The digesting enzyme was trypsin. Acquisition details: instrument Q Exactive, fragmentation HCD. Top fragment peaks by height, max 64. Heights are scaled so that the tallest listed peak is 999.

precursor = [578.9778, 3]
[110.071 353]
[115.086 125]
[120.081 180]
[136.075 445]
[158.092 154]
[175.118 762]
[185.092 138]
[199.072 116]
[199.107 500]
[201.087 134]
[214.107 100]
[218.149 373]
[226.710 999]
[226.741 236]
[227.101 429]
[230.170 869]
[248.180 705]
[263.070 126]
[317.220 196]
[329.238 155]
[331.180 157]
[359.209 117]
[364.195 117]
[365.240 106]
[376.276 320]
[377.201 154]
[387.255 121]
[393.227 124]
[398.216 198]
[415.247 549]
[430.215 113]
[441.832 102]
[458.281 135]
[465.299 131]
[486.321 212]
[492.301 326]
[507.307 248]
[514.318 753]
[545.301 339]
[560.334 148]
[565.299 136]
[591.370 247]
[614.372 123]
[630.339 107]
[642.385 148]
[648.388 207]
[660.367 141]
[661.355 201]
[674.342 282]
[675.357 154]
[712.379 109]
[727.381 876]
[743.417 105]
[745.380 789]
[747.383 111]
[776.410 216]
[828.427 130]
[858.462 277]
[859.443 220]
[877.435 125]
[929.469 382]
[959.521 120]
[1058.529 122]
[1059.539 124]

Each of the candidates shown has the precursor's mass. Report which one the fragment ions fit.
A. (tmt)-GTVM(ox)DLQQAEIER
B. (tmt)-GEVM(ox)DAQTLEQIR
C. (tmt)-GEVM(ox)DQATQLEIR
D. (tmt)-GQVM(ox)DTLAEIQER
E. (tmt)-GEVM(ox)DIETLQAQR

Select D ((tmt)-GQVM(ox)DTLAEIQER). Series b and y, matched ions: 3 for A, 2 for B, 1 for C, 10 for D and 1 for E.

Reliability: 0.99
Explained peaks:
  158.092 y1-NH3
  175.118 y1
  230.170 tag ion
  364.195 y6-H2O²⁺
  387.255 a2
  398.216 b2-NH3
  415.247 b2
  486.321 a3
  514.318 b3
  545.301 y4
  661.355 b4
  674.342 y5
  712.379 b5-CH4SO
  727.381 y6-H2O
  745.380 y6
  858.462 y7
  877.435 b6
  959.521 y8